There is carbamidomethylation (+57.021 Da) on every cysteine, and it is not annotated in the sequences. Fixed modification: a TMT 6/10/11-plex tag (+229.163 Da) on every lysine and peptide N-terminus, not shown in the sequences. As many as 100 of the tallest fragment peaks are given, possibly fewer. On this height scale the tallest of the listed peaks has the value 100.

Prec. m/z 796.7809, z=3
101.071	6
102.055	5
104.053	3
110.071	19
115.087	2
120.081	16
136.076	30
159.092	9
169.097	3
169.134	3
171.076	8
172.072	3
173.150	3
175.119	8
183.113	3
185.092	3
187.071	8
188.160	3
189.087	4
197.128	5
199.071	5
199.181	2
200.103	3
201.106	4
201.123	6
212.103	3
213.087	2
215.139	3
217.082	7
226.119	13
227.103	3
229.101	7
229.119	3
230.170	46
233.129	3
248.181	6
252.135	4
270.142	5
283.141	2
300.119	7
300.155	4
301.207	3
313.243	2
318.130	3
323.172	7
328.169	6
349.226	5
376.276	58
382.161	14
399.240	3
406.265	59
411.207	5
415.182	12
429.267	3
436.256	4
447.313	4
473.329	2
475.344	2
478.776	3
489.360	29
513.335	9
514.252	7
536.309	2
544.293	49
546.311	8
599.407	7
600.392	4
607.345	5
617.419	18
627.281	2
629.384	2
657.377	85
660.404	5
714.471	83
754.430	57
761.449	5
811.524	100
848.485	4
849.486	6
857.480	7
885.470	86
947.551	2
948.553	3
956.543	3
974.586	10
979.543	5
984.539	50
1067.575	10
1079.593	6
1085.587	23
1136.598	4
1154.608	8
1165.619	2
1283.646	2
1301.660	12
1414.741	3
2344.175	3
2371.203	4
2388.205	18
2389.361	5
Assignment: AQDLPMVTSELYPPQLK (confidence 99%)
Chemical formula: C103[13C]8H180N22[15N]2O31S; Calculated monoisotopic mass: 2387.3176 Da; Precursor error: +1.4 ppm; Matched intensity: 77%; Bonds covered: 15 of 16; Source protein: Isoform 2 of Extended synaptotagmin-1 (ESYT1, Q9BSJ8-2); Species: Homo sapiens; Stretches of unproven order: S9-E10
Assignments: 376.276 = y1, 489.360 = y2, 617.419 = y3, 714.471 = y4, 811.524 = y5, 406.265 = y5(2+), 974.586 = y6, 301.207 = b1, 429.267 = b2, 544.293 = b3, 657.377 = b4, 754.430 = b5, 885.470 = b6, 984.539 = b7, 1085.587 = b8, 1301.660 = b10, 1414.741 = b11, 599.407 = y3-H2O, 600.392 = y3-NH3, 349.226 = y4-NH3(2+), 857.480 = y13-H2O(2+), 1067.575 = b8-H2O, 1154.608 = b9-H2O, 1283.646 = b10-H2O, 629.384 = a4, 956.543 = a7, 171.076 = internal-TS-H2O, 183.113 = internal-VT-H2O, 189.087 = internal-TS, 199.071 = internal-SE-H2O, 201.106 = internal-PM-CO, 201.123 = internal-VT, 217.082 = internal-SE, 226.119 = internal-PQ, 229.101 = internal-PM, 229.119 = internal-DL, 300.119 = internal-TSE-H2O, 318.130 = internal-TSE, 323.172 = internal-PPQ, 328.169 = internal-PMV, 436.256 = internal-PPQL, 101.071 = imm Q, 102.055 = imm E, 104.053 = imm M, 136.076 = imm Y, 230.170 = intact tag

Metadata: Sample origin: Homo sapiens. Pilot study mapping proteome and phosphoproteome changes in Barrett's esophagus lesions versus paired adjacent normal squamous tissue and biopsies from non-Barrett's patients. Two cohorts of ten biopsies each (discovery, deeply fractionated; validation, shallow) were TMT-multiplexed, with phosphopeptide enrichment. Sample details: material: esophageal biopsy; multiplexed: Barrett's esophagus, paired adjacent normal and non-Barrett's control biopsies. Protein digestion was performed with trypsin. The peptides were measured on Q Exactive HF-X. Fragment m/z values are singly charged equivalents where a charge could be assigned, and as recorded otherwise.